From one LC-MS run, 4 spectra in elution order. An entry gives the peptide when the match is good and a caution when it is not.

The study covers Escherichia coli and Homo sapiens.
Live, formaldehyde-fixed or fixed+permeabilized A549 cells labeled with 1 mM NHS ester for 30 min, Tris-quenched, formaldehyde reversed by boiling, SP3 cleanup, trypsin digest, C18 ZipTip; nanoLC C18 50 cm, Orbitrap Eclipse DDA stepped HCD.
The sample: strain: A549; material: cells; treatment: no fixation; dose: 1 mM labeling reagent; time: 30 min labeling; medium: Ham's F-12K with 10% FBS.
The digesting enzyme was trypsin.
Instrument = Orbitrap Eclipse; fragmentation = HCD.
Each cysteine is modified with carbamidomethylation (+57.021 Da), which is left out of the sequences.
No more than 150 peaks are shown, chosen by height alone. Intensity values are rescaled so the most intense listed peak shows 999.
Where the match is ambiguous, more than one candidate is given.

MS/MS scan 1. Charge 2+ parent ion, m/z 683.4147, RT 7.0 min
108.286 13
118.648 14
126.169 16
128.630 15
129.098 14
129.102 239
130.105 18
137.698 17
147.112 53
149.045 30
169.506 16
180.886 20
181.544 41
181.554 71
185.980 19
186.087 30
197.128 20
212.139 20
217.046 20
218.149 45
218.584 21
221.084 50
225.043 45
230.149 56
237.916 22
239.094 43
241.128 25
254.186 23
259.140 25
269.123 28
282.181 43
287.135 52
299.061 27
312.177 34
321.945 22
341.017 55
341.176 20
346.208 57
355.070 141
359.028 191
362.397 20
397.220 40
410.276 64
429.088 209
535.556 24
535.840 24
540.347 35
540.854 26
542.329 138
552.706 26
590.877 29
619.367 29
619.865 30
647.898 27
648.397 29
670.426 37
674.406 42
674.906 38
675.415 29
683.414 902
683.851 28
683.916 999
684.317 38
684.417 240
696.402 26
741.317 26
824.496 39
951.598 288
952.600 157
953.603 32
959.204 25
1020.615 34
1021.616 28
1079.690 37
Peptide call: AGGTKPK(prop)KPVGAAK
Assignment confidence: 0.90
Chemical formula: C61H108N18O17
Theoretical neutral mass: 1364.8140 Da
Cleavages seen: 9 of 13
Protein: Histone H1.2 (H1-2, P16403)
Location: 123-136
Precursor neutral mass: 1364.815 Da
Order taken from the database: P6-K7, P9-V10, G11-A12
Marked peaks: 129.102 -> y1-H2O | 130.105 -> y1-H2O isotope | 147.112 -> y1 | 186.087 -> b3 | 218.149 -> y2 | 259.140 -> a4 | 269.123 -> b4-H2O | 287.135 -> b4 | 346.208 -> y4 | 397.220 -> b5-H2O | 410.276 -> int. KPK(prop) | 540.347 -> y10 2+ | 540.854 -> y10 2+ isotope | 542.329 -> y6 | 590.877 -> y11 2+ | 647.898 -> y13 2+ | 648.397 -> y13 2+ isotope | 670.426 -> y7 | 674.406 -> prec-H2O 2+ | 674.906 -> prec-H2O 2+ isotope | 683.414 -> prec 2+ | 683.916 -> prec 2+ isotope | 684.417 -> prec 2+ 2nd isotope | 696.402 -> b7 | 824.496 -> b8 | 951.598 -> y9 | 952.600 -> y9 isotope | 953.603 -> y9 2nd isotope | 1020.615 -> b10 | 1021.616 -> b10 isotope | 1079.690 -> y10

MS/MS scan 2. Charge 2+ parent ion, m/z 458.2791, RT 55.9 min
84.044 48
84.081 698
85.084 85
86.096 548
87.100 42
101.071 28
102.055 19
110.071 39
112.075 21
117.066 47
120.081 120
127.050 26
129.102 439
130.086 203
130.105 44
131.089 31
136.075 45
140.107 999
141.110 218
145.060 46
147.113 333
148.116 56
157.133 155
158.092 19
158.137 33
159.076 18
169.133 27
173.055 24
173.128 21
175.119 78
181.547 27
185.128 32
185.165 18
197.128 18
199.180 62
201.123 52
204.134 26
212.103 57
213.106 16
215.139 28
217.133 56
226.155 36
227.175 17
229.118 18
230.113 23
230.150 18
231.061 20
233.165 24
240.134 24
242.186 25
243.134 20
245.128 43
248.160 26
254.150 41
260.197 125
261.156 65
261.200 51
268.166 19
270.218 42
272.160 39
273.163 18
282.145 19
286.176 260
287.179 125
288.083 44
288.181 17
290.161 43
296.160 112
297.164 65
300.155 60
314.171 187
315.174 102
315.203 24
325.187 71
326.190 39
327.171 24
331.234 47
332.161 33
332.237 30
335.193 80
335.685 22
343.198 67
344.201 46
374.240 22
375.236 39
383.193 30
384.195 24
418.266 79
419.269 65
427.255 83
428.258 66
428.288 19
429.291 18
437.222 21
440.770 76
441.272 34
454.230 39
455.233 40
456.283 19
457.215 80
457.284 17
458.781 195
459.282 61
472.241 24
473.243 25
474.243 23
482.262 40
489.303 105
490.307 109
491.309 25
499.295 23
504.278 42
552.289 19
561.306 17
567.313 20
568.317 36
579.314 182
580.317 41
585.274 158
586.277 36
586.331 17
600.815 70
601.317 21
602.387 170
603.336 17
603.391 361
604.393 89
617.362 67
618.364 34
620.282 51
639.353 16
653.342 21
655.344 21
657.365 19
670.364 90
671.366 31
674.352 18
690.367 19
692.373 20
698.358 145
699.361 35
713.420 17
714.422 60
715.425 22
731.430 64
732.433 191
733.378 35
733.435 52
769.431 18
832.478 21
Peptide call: K(prop)ELASALK
Assignment confidence: 0.85
Alternative assignments: (prop)-KELASALK - 0.05
Chemical formula: C41H74N10O13
Theoretical neutral mass: 914.5437 Da
Cleavages seen: 7 of 7
Precursor neutral mass: 914.544 Da
Order taken from the database: none
Marked peaks for the first candidate: 84.044 -> immonium E-H2O | 84.081 -> immonium K-NH3 | 85.084 -> immonium K-NH3 isotope | 86.096 -> immonium L/I | 87.100 -> immonium L/I isotope | 102.055 -> immonium E | 129.102 -> y1-H2O | 130.086 -> y1-NH3 | 130.105 -> y1-H2O isotope | 131.089 -> y1-NH3 isotope | 147.113 -> y1 | 148.116 -> y1 isotope | 157.133 -> a1 | 158.137 -> a1 isotope | 201.123 -> y4-NH3 2+ | 212.103 -> int. ASA-H2O | 213.106 -> int. ASA-H2O isotope | 230.113 -> int. ASA | 242.186 -> y2-H2O | 254.150 -> int. LAS-H2O | 260.197 -> y2 | 261.200 -> y2 isotope | 272.160 -> int. LAS | 286.176 -> a2 | 296.160 -> b2-H2O | 314.171 -> b2 | 331.234 -> y3 | 343.198 -> int. LASA | 418.266 -> y4 | 427.255 -> b3 | 489.303 -> y5 | 567.313 -> b5-H2O | 602.387 -> y6 | 713.420 -> y7-H2O | 731.430 -> y7

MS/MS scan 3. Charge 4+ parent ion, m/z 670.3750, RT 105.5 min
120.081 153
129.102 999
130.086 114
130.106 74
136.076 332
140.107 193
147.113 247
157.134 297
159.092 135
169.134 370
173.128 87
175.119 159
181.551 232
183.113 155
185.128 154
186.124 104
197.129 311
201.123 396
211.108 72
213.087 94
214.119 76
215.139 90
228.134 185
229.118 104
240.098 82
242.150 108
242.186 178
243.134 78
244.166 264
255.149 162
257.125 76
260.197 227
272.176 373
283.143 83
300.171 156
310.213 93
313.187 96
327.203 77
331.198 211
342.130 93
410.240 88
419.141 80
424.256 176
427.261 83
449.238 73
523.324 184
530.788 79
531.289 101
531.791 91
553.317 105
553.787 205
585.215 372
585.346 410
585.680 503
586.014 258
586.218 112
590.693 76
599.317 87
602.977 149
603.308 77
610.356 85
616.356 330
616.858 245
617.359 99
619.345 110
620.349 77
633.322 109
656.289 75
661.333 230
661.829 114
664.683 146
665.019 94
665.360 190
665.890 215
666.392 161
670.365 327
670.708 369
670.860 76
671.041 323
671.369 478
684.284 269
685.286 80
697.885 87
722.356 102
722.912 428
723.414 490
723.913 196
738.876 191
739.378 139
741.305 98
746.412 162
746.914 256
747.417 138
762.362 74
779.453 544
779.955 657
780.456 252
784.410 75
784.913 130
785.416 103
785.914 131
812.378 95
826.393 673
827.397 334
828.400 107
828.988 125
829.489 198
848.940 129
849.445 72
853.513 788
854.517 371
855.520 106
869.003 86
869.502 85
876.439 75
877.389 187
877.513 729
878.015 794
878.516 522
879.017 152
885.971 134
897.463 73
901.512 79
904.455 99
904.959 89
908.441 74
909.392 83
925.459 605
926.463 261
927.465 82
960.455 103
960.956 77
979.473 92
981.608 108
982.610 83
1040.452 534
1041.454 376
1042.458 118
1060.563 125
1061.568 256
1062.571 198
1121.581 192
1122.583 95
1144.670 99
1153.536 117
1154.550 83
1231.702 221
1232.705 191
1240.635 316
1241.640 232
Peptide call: LKPDEGGEVPVLNVSYKPQK(prop)ISPK
Assignment confidence: 0.80
Precursor neutral mass: 2677.471 Da
Marked peaks: 129.102 -> y1-H2O | 130.086 -> y1-NH3 | 130.106 -> y1-H2O isotope | 136.076 -> immonium Y | 147.113 -> y1 | 242.186 -> b2 | 244.166 -> y2 | 310.213 -> int. PVL | 313.187 -> y3-H2O | 327.203 -> int. VLN | 331.198 -> y3 | 342.130 -> int. PDE | 410.240 -> int. PQK(prop) | 424.256 -> int. PVLN | 427.261 -> y7 2+ | 523.324 -> int. PQK(prop)I | 585.215 -> int. PDEGGE | 585.346 -> y15 3+ | 585.680 -> y15 3+ isotope | 586.014 -> y15 3+ 2nd isotope | 610.356 -> int. PQK(prop)IS | 616.356 -> y10 2+ | 616.858 -> y10 2+ isotope | 617.359 -> y10 2+ 2nd isotope | 665.890 -> y11 2+ | 666.392 -> y11 2+ isotope | 722.912 -> y12 2+ | 723.414 -> y12 2+ isotope | 723.913 -> y12 2+ 2nd isotope | 779.453 -> y13 2+ | 779.955 -> y13 2+ isotope | 780.456 -> y13 2+ 2nd isotope | 826.393 -> b8 | 827.397 -> b8 isotope | 828.400 -> b8 2nd isotope | 828.988 -> y14 2+ | 829.489 -> y14 2+ isotope | 853.513 -> y7 | 854.517 -> y7 isotope | 855.520 -> y7 2nd isotope | 869.003 -> y15-NH3 2+ | 869.502 -> y15-NH3 2+ isotope | 877.513 -> y15 2+ | 878.015 -> y15 2+ isotope | 878.516 -> y15 2+ 2nd isotope | 879.017 -> y15 2+ 3rd isotope | 897.463 -> a9 | 908.441 -> b9-NH3 | 925.459 -> b9 | 926.463 -> b9 isotope | 927.465 -> b9 2nd isotope | 981.608 -> y8 | 982.610 -> y8 isotope | 1121.581 -> b11 | 1122.583 -> b11 isotope | 1144.670 -> y9 | 1231.702 -> y10 | 1232.705 -> y10 isotope

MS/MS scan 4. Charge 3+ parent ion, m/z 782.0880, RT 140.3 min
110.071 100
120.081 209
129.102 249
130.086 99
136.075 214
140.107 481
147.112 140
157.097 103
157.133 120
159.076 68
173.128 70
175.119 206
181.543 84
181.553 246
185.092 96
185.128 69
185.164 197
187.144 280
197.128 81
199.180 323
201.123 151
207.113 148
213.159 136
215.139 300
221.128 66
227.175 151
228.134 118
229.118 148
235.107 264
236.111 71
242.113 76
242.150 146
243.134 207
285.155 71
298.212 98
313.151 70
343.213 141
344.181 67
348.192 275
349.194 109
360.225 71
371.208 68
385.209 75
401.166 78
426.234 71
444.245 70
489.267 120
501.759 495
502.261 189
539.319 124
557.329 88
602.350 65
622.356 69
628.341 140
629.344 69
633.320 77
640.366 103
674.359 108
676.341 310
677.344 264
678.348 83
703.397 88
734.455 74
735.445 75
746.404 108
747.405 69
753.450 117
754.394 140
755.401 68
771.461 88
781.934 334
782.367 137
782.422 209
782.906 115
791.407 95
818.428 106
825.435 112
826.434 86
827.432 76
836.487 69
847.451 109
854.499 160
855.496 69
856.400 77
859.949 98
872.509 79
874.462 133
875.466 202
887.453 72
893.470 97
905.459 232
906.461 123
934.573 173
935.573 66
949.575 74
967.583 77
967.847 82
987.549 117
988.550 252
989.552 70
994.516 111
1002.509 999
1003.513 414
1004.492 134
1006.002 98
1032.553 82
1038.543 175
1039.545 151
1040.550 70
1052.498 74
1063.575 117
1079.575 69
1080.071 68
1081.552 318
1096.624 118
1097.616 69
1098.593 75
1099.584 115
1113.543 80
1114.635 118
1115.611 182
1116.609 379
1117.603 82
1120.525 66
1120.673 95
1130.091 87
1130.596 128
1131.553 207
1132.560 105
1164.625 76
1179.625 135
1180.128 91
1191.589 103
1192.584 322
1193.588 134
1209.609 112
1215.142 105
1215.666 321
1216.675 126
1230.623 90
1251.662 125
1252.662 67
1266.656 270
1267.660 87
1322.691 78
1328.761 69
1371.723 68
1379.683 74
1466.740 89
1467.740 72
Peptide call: TLTGK(prop)TITLEVEPSDTIENVK
Assignment confidence: 0.90
Chemical formula: C102H174N24O38
Theoretical neutral mass: 2343.2421 Da
Cleavages seen: 14 of 20
Precursor neutral mass: 2343.242 Da
Order taken from the database: T1-L2, T3-K5, T6-I7, L9-E10, N19-V20
Marked peaks: 129.102 -> y1-H2O | 130.086 -> y1-NH3 | 147.112 -> y1 | 187.144 -> a2 | 197.128 -> b2-H2O | 215.139 -> b2 | 344.181 -> int. TLE | 360.225 -> y3 | 401.166 -> int. PSDT | 444.245 -> int. TGK(prop)T | 489.267 -> y4 | 501.759 -> y9 2+ | 502.261 -> y9 2+ isotope | 539.319 -> b5-H2O | 557.329 -> b5 | 602.350 -> y5 | 640.366 -> b6-H2O | 703.397 -> y6 | 753.450 -> b7-H2O | 771.461 -> b7 | 818.428 -> y7 | 854.499 -> b8-H2O | 855.496 -> b8-H2O isotope | 872.509 -> b8 | 887.453 -> y8-H2O | 905.459 -> y8 | 906.461 -> y8 isotope | 967.583 -> b9-H2O | 1002.509 -> y9 | 1003.513 -> y9 isotope | 1096.624 -> b10-H2O | 1099.584 -> b20 2+ | 1113.543 -> y10-H2O | 1114.635 -> b10 | 1131.553 -> y10 | 1132.560 -> y10 isotope | 1230.623 -> y11